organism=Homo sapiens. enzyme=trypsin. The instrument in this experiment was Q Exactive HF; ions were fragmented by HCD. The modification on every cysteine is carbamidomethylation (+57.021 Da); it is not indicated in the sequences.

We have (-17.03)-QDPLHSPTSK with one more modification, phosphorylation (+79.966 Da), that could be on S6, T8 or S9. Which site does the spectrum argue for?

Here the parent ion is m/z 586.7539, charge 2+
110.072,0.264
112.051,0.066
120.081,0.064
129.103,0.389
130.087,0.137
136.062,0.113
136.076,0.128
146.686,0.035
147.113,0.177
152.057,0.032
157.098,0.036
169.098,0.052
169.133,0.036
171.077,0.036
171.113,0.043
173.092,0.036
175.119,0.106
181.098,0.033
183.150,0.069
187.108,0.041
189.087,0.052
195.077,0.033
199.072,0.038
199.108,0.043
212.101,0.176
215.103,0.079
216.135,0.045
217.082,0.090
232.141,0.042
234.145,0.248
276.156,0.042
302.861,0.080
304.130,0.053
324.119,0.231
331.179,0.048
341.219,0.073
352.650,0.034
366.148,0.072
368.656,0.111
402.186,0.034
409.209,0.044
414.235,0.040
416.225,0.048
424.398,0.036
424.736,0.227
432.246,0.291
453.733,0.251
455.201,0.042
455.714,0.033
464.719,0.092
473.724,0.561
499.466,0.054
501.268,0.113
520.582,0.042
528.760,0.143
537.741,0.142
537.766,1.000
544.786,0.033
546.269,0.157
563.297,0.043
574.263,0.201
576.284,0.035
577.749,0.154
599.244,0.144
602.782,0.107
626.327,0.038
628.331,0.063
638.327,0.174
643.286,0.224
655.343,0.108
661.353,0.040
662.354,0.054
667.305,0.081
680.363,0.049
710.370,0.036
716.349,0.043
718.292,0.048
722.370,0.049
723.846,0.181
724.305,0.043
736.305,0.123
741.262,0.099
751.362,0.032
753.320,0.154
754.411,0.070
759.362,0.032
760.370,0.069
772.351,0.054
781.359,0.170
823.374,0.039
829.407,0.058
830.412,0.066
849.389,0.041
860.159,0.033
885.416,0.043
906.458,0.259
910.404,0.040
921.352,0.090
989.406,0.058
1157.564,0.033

So it is S6: (-17.03)-QDPLHS(+79.97)PTSK. The signal assigned to y(4) at 432.246 and b(6) at 741.262 is compatible with S6 and not with T8. Fits S6, not S9: y(2) at 234.145, y(4) at 432.246 and b(6) at 741.262.

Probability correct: 0.99
What each peak is:
y(1) +K: 147.113
y(2) +S: 234.145
y(4) +PT: 432.246
y(5) +S(+79.97): 599.244
y(6) +H: 736.305
y(6)(2+): 368.656
y(7) +L: 849.389
y(8)(2+) +P: 473.724
b(3) +(-17.03)-QDP: 324.119
b(5) +LH: 574.263
b(6) +S(+79.97): 741.262
y(1)-18: 129.103
y(1)-17: 130.087
y(2)-18: 216.135
y(4)-18: 414.235
y(5)-98: 501.268
y(6)-98: 638.327
y(6)-18: 718.292
y(8)-98(2+): 424.736
b(6)-98: 643.286
b(8)-18: 921.352
a(2): 199.072
a(5): 546.269
precursor-98(2+): 537.766
precursor-18(2+): 577.749
int. TS-18: 171.077
int. PT-28: 171.113
int. PT-18: 181.098
int. TS: 189.087
int. PT: 199.108
immonium H: 110.072